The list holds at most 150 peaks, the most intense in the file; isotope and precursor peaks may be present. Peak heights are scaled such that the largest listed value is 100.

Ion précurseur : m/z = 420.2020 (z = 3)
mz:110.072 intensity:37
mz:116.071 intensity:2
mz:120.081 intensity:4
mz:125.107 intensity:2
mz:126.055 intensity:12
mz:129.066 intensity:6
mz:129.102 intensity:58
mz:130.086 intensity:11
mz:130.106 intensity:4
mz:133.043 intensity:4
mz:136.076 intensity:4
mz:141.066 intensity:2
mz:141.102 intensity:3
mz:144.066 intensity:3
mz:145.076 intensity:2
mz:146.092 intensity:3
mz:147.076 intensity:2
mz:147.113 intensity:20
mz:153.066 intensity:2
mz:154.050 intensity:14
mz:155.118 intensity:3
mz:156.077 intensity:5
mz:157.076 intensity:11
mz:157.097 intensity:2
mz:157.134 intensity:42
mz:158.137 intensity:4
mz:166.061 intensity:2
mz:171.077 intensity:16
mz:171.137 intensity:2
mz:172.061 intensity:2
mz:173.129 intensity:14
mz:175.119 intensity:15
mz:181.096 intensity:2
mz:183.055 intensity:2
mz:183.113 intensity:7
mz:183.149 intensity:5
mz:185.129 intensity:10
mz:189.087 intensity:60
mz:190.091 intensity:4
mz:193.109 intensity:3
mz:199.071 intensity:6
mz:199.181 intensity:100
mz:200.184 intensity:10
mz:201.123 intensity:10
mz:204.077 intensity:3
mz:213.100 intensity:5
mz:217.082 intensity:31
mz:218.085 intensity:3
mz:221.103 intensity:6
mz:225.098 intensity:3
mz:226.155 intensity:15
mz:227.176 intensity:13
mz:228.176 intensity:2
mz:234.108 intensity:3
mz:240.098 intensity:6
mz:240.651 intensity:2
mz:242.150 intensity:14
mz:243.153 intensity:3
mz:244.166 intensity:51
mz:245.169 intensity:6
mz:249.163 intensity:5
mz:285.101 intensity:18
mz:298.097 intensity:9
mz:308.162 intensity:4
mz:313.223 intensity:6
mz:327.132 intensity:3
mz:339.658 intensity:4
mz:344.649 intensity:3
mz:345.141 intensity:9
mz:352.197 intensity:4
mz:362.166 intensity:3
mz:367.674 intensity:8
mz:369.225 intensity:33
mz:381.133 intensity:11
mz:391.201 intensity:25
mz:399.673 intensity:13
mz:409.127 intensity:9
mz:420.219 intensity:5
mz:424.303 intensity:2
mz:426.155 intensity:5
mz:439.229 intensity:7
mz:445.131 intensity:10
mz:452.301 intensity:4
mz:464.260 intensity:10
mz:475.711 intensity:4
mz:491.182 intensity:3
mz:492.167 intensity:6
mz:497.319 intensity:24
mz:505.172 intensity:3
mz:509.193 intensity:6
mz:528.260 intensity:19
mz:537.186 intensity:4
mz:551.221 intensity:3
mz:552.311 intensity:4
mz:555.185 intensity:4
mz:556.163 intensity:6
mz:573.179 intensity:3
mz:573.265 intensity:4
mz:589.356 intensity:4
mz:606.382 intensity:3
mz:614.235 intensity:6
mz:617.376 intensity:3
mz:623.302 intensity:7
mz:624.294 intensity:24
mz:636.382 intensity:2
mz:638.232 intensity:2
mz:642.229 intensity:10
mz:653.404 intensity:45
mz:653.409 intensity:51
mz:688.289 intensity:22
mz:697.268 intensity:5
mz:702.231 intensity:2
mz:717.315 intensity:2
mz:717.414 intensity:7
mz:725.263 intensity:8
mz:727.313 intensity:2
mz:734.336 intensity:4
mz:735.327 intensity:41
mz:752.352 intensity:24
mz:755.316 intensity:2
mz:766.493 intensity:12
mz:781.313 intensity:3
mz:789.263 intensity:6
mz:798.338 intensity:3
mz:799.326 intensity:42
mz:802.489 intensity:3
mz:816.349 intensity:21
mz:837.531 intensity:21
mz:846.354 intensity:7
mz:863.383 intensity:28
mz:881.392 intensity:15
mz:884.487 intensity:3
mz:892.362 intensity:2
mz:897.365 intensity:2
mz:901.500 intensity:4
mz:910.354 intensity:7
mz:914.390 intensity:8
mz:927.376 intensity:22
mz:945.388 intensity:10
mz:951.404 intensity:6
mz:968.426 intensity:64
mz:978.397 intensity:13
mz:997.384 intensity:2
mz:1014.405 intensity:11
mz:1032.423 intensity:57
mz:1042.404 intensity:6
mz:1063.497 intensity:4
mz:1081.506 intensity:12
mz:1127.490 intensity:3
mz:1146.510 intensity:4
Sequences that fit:
1) LLSEQC(+57.02)HM(+15.99)PK [confident, 99%]
Modifications: carbamidomethylation on C6 and oxidation on M8
Chemical formula: C52H87N15O17S2
Theoretical neutral mass: 1257.5846 Da
Share of listed intensity explained: 44%
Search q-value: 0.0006
Observed mass: 1257.584 Da
Order not shown by the fragments: none
Fragment annotation: y1 (147.113), y2 (244.166), y3 (391.201), y4 (528.260), y5 (688.289), y5(2+) (344.649), y6 (816.349), y7 (945.388), y8 (1032.423), b2 (227.176), y1-H2O (129.102), y1-NH3 (130.086), y2-H2O (226.155), y4-CH4SO (464.260), y5-CH4SO (624.294), y6-CH4SO (752.352), y6-NH3 (799.326), y7-CH4SO (881.392), y7-H2O (927.376), y8-CH4SO (968.426), y8-H2O (1014.405), y9-CH4SO (1081.506), y9-H2O (1127.490), a2 (199.181), int. SEQ-H2O (327.132), int. SEQ (345.141), int. QC(+57.02)H (426.155), int. C(+57.02)HM(+15.99) (445.131), int. SEQC(+57.02) (505.172), imm(H) (110.072), imm(C(cam)) (133.043), y1-H2O iso1 (130.106), a2 iso1 (200.184), y2 iso1 (245.169)

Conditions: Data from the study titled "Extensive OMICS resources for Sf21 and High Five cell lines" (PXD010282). The study's record names Spodoptera frugiperda and Trichoplusia ni. The sample: strain: Sf21; material: cells; extract: tryptic peptides, high pH reversed-phase prefractionated; method: MaxQuant Andromeda peak list, HCD FTMS. The sample was digested using trypsin. The software merged each recognised isotope cluster into one peak at charge 1.